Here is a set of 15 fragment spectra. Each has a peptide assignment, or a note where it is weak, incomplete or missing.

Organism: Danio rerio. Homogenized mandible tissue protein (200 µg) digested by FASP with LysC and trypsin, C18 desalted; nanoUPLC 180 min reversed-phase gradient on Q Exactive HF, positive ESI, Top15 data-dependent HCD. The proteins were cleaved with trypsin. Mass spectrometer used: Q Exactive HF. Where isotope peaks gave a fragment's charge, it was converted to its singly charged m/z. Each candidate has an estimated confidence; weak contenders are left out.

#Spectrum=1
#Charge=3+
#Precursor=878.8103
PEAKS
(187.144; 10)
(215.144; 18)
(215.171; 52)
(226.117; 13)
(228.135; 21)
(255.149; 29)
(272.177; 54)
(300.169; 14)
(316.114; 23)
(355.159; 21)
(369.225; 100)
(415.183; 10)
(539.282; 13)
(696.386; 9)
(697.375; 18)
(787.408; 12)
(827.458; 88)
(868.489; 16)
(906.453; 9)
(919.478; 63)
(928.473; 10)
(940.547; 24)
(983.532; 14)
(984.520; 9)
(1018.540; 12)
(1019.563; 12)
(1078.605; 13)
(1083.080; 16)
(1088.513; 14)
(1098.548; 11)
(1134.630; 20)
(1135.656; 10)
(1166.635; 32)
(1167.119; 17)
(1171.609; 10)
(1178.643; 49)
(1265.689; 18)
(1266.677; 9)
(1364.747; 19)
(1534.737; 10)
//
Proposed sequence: AEDVFPTILNAVVSPNVTAIVDPPR (0.90)
Modified residues: none | Calculated monoisotopic mass: 2633.4065 Da | Precursor error: +1.0 ppm | From protein: tRNA (uracil(54)-C(5))-methyltransferase (trmt2a, Q7ZVY1)
Explained peaks:
255.149 y2-17
316.114 b3
369.225 y3
415.183 b4
868.489 y8
1171.609 b11
1178.643 y11
1265.689 y12
1364.747 y13

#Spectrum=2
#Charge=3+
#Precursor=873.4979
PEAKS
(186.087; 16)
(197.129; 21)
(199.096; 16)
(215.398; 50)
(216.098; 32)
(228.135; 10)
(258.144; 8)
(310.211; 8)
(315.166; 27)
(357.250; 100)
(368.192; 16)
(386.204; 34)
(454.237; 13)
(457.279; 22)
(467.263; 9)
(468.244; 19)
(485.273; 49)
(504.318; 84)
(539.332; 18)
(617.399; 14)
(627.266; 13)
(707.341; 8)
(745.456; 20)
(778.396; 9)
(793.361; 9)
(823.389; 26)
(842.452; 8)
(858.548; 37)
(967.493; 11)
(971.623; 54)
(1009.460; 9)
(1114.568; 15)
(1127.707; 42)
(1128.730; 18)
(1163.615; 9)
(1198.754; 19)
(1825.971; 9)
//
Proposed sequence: AVSQVPVIGPEDDLAGVLLQLFPLK (0.90)
Modified residues: none | Calculated monoisotopic mass: 2617.4731 Da | Precursor error: -0.5 ppm | From protein: Integrator complex subunit 1 (ints1, A0ACD6B7E6)
Explained peaks:
197.129 VP internal
216.098 SQ internal
228.135 QV internal
258.144 b3
310.211 PVI internal
315.166 VSQ internal
357.250 y3
368.192 b4-18
386.204 b4
457.279 a5
467.263 b5-18
468.244 b5-17
485.273 b5
504.318 y4
617.399 y5
745.456 y6
858.548 y7
971.623 y8
1127.707 y10
1198.754 y11

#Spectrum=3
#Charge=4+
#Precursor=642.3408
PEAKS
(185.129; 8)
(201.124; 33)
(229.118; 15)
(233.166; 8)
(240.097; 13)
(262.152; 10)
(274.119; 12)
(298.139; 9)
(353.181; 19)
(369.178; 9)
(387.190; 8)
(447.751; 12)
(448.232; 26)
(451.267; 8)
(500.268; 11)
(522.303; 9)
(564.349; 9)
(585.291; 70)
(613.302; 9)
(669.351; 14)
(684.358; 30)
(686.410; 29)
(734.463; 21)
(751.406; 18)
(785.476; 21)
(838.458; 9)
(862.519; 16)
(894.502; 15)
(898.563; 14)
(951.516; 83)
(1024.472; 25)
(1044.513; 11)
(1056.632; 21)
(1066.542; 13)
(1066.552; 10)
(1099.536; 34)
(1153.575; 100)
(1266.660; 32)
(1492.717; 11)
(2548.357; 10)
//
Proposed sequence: QQLFNKLEDLAISDGPLVHWSR (0.90)
Modified residues: none | Calculated monoisotopic mass: 2565.3340 Da | Precursor error: +0.0 ppm | From protein: Alpha-2 macroglobulin-like protein (a2m2e, B8QSI4)
Explained peaks:
185.129 LA internal
201.124 IS internal
229.118 DL internal
240.097 b2-17
262.152 y2
274.119 WS internal
353.181 b3-17
387.190 AISD internal
447.751 y7^2+
448.232 y3
585.291 y4
669.351 y12^2+
684.358 y5
894.502 y7
951.516 y8
1066.542 y9
1099.536 b9-17
1153.575 y10
1266.660 y11

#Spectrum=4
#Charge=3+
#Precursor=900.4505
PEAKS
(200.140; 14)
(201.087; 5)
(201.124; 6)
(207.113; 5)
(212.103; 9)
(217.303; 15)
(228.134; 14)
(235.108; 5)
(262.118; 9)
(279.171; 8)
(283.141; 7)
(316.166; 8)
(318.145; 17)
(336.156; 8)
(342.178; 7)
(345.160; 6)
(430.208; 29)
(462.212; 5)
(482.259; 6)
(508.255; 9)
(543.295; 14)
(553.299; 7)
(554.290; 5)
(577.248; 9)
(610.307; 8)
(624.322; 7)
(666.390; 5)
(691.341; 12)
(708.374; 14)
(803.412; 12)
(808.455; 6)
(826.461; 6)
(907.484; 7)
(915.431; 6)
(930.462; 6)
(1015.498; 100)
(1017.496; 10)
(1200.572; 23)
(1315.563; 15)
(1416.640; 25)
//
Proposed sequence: EALSVALAALC[Carbamidomethyl]ALTDGQPDLLDEEGK (0.90)
Modified residues: carbamidomethylation on C11 | Calculated monoisotopic mass: 2698.3371 Da | Precursor error: -2.8 ppm | From protein: Armadillo repeat-containing protein 6 (armc6, A0A8M3AQJ2)
Explained peaks:
201.087 b2
201.124 LS internal
283.141 GQP internal
345.160 ALC[Carbamidomethyl] internal
462.212 y4
482.259 b5-18
508.255 y9^2+
553.299 b6-18
577.248 y5
666.390 b7-18
803.412 y7
808.455 b9-18
826.461 b9
1015.498 y9
1200.572 y11
1416.640 y13

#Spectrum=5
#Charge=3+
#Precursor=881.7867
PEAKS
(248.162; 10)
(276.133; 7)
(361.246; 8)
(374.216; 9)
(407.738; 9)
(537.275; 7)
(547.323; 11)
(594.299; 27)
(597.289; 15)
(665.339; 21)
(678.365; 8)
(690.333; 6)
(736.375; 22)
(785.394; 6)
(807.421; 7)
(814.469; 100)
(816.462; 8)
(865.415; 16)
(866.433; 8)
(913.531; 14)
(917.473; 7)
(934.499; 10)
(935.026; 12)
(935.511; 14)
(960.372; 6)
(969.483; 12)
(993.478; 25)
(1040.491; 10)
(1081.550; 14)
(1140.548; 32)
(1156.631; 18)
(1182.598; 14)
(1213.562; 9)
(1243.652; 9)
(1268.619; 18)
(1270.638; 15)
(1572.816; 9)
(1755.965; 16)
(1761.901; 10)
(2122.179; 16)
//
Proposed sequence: VLSTASEVLSFLQQFQEAAGYAQR (0.90)
Modified residues: none | Calculated monoisotopic mass: 2642.3340 Da | Precursor error: +1.6 ppm | From protein: [histone H3]-lysine(4) N-trimethyltransferase (smyd1a, A0A8M1PGA4)
Explained peaks:
374.216 y3
537.275 y4
594.299 y5
665.339 y6
736.375 y7
865.415 y8
993.478 y9
1140.548 y10
1761.901 b16-17

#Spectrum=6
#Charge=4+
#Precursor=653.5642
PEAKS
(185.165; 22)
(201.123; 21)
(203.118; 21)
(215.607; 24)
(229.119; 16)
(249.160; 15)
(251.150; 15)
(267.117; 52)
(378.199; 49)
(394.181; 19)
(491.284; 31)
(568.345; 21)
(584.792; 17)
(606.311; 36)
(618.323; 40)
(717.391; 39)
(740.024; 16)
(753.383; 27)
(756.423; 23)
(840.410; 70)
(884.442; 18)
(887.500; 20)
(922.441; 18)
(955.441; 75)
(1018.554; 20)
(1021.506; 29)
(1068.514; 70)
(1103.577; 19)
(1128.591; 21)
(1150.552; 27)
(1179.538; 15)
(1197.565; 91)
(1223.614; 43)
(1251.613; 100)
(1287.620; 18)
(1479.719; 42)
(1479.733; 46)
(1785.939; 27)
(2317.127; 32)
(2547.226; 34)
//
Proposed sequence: M[Oxidation]FVIDRIDGDHVELDSFDISGSK (0.90)
Modified residues: oxidation on M1 | Calculated monoisotopic mass: 2610.2272 Da | Precursor error: +0.2 ppm | From protein: Calcium-transporting ATPase (atp2a1l, A0A2R8RK22)
Explained peaks:
201.123 IS internal
229.119 ID internal
267.117 a2
378.199 y4
394.181 b3
491.284 y5
606.311 y6
740.024 y20^3+
753.383 y7
840.410 y8
955.441 y9
1068.514 y10
1150.552 y21-17^2+
1179.538 y11-18
1197.565 y11
1223.614 y22-18^2+
1251.613 b11-64
1479.719 b13-64
2317.127 y21

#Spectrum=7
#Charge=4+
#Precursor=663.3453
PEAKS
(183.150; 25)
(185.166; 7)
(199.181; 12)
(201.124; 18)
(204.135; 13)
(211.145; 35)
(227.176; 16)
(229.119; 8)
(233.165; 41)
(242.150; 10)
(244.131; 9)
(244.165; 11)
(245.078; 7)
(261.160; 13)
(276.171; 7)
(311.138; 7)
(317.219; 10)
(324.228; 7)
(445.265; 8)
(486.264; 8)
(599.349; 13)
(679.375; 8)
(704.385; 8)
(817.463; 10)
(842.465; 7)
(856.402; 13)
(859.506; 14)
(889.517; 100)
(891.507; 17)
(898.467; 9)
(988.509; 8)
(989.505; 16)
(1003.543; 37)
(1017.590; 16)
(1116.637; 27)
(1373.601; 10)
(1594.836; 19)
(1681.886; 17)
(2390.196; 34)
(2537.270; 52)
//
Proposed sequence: IFDEIDHVSPMTTFKPISFQLGK (0.90)
Modified residues: none | Calculated monoisotopic mass: 2649.3513 Da | Precursor error: +0.3 ppm
Explained peaks:
183.150 PI-28 internal
201.124 IS internal
204.135 y2
211.145 PI internal
229.119 ID internal
233.165 a2
242.150 QL internal
245.078 DE internal
261.160 b2
276.171 FK internal
317.219 y3
445.265 y8^2+
679.375 y6
889.517 y8
1017.590 y9
1594.836 y14
1681.886 y15
2390.196 y21
2537.270 y22

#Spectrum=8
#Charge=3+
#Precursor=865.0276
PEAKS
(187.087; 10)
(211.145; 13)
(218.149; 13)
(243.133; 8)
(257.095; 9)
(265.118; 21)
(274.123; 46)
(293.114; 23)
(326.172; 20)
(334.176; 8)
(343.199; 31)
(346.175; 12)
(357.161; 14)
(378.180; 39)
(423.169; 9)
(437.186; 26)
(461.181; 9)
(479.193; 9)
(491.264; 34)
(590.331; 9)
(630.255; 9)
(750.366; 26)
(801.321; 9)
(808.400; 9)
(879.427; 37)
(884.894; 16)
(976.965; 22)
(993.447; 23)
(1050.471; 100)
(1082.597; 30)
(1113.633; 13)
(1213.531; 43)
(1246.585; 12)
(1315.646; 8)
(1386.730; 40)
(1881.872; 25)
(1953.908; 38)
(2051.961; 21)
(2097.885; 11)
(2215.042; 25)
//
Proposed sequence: EYWPVC[Carbamidomethyl]GTDGNTYGNEC[Carbamidomethyl]VLC[Carbamidomethyl]AK (0.90)
Modified residues: carbamidomethylation on C6, carbamidomethylation on C17 and carbamidomethylation on C20 | Calculated monoisotopic mass: 2592.0719 Da | Precursor error: -4.2 ppm | From protein: Si:dkey-77g12.4 (spink2.11, A0A0R4IPC1)
Explained peaks:
218.149 y2
265.118 a2
274.123 LC[Carbamidomethyl] internal
293.114 b2
357.161 PVC[Carbamidomethyl] internal
378.180 y3
461.181 b3-18
479.193 b3
491.264 y4
590.331 y5
630.255 PVC[Carbamidomethyl]GTD internal
750.366 y6
993.447 y8
1050.471 y9
1213.531 y10
2097.885 y19-17

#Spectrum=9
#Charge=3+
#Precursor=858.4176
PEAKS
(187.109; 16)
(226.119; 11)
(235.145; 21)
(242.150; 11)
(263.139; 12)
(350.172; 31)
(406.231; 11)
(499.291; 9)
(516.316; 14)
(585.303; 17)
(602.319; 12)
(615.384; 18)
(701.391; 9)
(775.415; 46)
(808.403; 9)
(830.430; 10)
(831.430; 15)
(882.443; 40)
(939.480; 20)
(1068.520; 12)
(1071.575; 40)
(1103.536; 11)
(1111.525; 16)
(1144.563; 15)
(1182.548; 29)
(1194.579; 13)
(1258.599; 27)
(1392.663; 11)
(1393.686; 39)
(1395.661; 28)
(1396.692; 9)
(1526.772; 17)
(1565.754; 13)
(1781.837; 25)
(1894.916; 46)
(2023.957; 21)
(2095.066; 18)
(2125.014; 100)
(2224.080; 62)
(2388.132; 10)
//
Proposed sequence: SVYVTEITDGLHFYAQDVETGTK (0.99)
Modified residues: none | Calculated monoisotopic mass: 2572.2333 Da | Precursor error: -0.9 ppm | From protein: Staphylococcal nuclease domain-containing protein (snd1, Q5RGK8)
Explained peaks:
187.109 b2
235.145 VY-28 internal
263.139 VY internal
350.172 b3
406.231 y4
1103.536 y20-18^2+
1111.525 y10
1258.599 y11
1395.661 y12
1565.754 y14
1781.837 y16
1894.916 y17
2023.957 y18
2125.014 y19
2224.080 y20

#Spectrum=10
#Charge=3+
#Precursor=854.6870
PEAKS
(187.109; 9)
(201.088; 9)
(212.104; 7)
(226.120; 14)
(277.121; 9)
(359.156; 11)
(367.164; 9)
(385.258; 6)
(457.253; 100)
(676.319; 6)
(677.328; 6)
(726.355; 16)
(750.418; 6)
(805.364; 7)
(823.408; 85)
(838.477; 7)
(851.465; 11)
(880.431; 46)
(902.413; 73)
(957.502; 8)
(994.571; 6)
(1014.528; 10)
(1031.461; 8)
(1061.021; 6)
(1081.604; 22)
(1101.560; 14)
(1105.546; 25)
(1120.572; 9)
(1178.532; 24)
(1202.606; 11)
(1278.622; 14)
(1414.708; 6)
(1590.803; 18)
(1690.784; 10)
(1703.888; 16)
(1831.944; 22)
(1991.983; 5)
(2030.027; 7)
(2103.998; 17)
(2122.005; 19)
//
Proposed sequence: DVC[Carbamidomethyl]C[Carbamidomethyl]SFDC[Carbamidomethyl]IADGGPQGPPGDPGQR (0.60)
Explained peaks:
187.109 a2
212.104 GGP internal
367.164 PPGD internal
457.253 y4
726.355 y7
823.408 y8
880.431 y9
1105.546 y11

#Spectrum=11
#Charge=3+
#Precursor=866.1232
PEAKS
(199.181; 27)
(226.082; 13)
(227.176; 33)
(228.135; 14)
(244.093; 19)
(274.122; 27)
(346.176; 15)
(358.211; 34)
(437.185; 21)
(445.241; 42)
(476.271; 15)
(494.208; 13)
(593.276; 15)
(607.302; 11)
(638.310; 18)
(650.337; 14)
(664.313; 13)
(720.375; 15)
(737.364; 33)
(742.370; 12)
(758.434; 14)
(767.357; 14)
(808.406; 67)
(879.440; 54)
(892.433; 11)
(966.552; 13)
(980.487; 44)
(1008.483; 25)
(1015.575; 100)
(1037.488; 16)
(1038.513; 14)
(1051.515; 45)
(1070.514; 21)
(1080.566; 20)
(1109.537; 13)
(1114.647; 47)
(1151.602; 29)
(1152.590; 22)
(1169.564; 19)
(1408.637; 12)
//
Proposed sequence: LLEANTDNQAVQNAVGSLSLLSPNK (0.90)
Modified residues: none | Calculated monoisotopic mass: 2595.3504 Da | Precursor error: -1.0 ppm | From protein: Stalled ribosome sensor GCN1 (gcn1, A0AC58G8S1)
Explained peaks:
199.181 a2
227.176 b2
228.135 AVG internal
358.211 y3
445.241 y4
758.434 y7
1015.575 y10
1070.514 b10
1114.647 y11
1169.564 b11

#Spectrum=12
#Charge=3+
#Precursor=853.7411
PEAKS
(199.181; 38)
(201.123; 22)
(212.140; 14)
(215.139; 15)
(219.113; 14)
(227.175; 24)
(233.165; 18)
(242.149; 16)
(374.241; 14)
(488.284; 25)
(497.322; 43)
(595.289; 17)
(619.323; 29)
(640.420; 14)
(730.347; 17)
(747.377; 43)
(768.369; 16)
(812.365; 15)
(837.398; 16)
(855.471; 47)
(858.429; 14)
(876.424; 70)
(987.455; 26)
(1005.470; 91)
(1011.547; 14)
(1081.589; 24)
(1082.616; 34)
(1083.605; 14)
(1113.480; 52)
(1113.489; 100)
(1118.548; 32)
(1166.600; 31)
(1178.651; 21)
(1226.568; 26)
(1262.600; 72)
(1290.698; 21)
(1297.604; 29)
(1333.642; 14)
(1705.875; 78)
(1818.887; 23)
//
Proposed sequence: M[Oxidation]EEIGHVSVDIAGSLEEQMNNLK (0.98)
Modified residues: oxidation on M1 | Calculated monoisotopic mass: 2558.1993 Da | Precursor error: +0.9 ppm | From protein: Actinin alpha 3b (actn3b, Q8AX99)
Explained peaks:
201.123 SL internal
242.149 IAG internal
374.241 y3
488.284 y4
619.323 y5
730.347 y6-17
747.377 y6
812.365 b7
858.429 y7-18
876.424 y7
987.455 y8-18
1005.470 y8
1113.489 b10
1118.548 y9
1226.568 b11
1262.600 y11
1297.604 b12
1333.642 y12

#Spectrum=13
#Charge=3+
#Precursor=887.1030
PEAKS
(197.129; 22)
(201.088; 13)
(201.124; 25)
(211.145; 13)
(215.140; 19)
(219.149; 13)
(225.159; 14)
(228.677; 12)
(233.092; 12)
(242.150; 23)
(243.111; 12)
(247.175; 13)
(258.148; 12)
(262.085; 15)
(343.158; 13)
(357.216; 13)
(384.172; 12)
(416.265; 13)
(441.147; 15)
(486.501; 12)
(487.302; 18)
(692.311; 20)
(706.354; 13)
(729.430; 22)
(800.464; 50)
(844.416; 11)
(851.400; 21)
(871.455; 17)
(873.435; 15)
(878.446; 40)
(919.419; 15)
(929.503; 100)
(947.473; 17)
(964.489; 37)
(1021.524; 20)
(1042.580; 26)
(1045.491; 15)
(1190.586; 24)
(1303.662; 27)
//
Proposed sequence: YSAM[Oxidation]LAGYQNQINM[Oxidation]LEAELAQLR (0.90)
Modified residues: oxidation on M4 and oxidation on M14 | Calculated monoisotopic mass: 2658.2782 Da | Precursor error: +3.4 ppm | From protein: Keratin 94 (krt94, Q05AL9)
Explained peaks:
233.092 b2-18
242.150 LAG internal
416.265 y3
487.302 y4
692.311 b7-18
729.430 y6
800.464 y7
929.503 y8
1042.580 y9
1303.662 y11

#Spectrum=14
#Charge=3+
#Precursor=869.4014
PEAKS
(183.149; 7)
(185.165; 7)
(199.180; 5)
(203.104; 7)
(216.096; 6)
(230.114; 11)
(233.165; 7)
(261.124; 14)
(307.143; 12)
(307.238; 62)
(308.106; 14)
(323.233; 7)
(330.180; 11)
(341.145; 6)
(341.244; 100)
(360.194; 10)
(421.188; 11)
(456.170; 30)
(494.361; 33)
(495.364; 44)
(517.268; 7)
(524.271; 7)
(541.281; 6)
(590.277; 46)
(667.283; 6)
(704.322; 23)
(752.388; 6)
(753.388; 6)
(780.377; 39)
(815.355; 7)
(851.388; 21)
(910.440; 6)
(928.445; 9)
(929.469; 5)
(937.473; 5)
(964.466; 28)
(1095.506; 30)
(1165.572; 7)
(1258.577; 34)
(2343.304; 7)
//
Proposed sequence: FC[Carbamidomethyl]LPYVPENDIYMLFNPWC[Carbamidomethyl]K (0.99)
Modified residues: carbamidomethylation on C2 and carbamidomethylation on C19 | Calculated monoisotopic mass: 2605.1844 Da | Precursor error: -0.8 ppm | From protein: Protein-glutamine gamma-glutamyltransferase K (tgm1l2, A0AC58IMJ0)
Explained peaks:
307.143 y2
308.106 b2
341.145 PEN internal
360.194 PYV internal
421.188 b3
456.170 PEND internal
590.277 y4
704.322 y5
780.377 b6
851.388 y6
964.466 y7
1095.506 y8
1258.577 y9

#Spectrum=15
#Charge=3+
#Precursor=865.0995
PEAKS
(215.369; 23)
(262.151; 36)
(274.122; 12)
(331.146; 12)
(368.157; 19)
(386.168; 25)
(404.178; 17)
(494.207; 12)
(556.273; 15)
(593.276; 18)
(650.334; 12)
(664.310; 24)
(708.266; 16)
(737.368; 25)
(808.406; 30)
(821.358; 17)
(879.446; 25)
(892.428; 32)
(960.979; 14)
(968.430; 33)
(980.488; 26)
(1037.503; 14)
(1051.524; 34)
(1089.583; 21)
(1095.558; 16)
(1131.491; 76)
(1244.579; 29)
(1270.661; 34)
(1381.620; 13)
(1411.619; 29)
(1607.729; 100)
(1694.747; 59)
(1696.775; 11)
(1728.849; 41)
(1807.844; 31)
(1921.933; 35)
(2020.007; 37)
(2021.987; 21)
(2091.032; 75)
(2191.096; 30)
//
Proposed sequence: SGSTAVAVLLSPEHLYFINC[Carbamidomethyl]GDSR (0.99)
Modified residues: carbamidomethylation on C20 | Calculated monoisotopic mass: 2592.2642 Da | Precursor error: +4.8 ppm | From protein: Protein phosphatase 1B (ppm1ba, Q68FN4)
Explained peaks:
262.151 y2
386.168 b5-18
404.178 b5
556.273 b7-18
708.266 y6
821.358 y7
960.979 y16^2+
968.430 y8
1037.503 y18-17^2+
1095.558 y19^2+
1131.491 y9
1244.579 y10
1381.620 y11
1607.729 y13
1694.747 y14
1807.844 y15
2020.007 y17
2091.032 y18